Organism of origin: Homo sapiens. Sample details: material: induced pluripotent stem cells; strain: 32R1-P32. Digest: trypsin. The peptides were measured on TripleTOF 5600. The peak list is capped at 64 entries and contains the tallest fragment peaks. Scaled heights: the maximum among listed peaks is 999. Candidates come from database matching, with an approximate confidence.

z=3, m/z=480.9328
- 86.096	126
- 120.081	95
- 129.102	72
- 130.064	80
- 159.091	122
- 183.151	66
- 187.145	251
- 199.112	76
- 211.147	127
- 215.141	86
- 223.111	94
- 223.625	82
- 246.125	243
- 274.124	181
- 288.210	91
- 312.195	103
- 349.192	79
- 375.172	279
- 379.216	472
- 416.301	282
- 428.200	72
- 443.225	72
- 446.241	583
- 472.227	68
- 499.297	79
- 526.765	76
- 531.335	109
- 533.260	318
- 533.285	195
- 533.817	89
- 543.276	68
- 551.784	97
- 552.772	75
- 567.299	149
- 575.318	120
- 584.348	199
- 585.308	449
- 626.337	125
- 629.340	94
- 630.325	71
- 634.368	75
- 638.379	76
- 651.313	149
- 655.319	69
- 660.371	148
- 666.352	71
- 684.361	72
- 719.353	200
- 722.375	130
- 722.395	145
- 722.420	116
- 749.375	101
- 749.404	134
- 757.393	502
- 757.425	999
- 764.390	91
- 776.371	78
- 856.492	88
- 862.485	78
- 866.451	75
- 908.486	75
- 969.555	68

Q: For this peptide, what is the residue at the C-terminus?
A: That is lysine (K).

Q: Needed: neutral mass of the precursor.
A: Mass (neutral) 1439.777 Da, computed as (m/z − 1.00728) × 3.

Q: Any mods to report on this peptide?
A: Yes. Modification entry: carbamidomethylation on C1.

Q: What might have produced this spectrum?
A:
#1 C(cam)LTPLVPEDLRK: 0.99

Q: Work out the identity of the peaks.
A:
86.10  imm(L/I)
129.10  y1-H2O
183.15  internal-PL-CO
187.15  internal-LT-CO
211.15  internal-PL
215.14  internal-LT
246.13  a2
274.12  b2
312.20  internal-LTP
375.17  b3
379.22  y6^2
416.30  y3
472.23  b4
531.34  y4
533.82  y9^2
567.30  b5-H2O
584.35  y10^2
585.31  b5
660.37  y5
757.43  y6
856.49  y7

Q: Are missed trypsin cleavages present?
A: The count is 1, after R11.